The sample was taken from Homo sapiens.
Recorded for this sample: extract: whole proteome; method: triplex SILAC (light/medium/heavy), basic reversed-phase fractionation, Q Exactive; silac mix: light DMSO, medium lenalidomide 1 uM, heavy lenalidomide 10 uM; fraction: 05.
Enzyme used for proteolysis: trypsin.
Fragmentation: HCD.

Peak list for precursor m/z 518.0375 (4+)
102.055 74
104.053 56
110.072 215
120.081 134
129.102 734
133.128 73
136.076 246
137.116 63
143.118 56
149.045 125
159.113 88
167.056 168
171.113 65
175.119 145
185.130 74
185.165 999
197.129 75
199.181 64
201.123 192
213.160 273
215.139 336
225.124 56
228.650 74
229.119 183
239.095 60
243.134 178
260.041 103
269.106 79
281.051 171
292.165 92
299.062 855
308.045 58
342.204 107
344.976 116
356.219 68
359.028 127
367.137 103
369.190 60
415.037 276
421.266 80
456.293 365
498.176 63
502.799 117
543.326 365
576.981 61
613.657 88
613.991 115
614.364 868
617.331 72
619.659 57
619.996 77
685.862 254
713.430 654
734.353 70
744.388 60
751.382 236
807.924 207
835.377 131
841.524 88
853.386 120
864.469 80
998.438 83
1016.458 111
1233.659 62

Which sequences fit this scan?
LVELLMHNDYKVASPALR
Reliability: secure

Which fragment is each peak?
175.119: y1
456.293: y4
228.650: y4^2
543.326: y5
614.364: y6
713.430: y7
841.524: y8
421.266: y8^2
502.799: y9^2
1233.659: y11
617.331: y11^2
685.862: y12^2
751.382: y13^2
807.924: y14^2
864.469: y15^2
619.659: y16^3
213.160: b2
342.204: b3
185.165: a2
143.118: internal VA-CO
171.113: internal VA
185.130: internal AL
201.123: internal VE-CO
215.139: internal EL-CO
225.124: internal EL-H2O
229.119: internal VE
243.134: internal EL
269.106: internal MH
292.165: internal YK
356.219: internal ELL
367.137: internal HND
498.176: internal MHND
102.055: immonium E
104.053: immonium M
110.072: immonium H
136.076: immonium Y
619.996: y16^3 M+1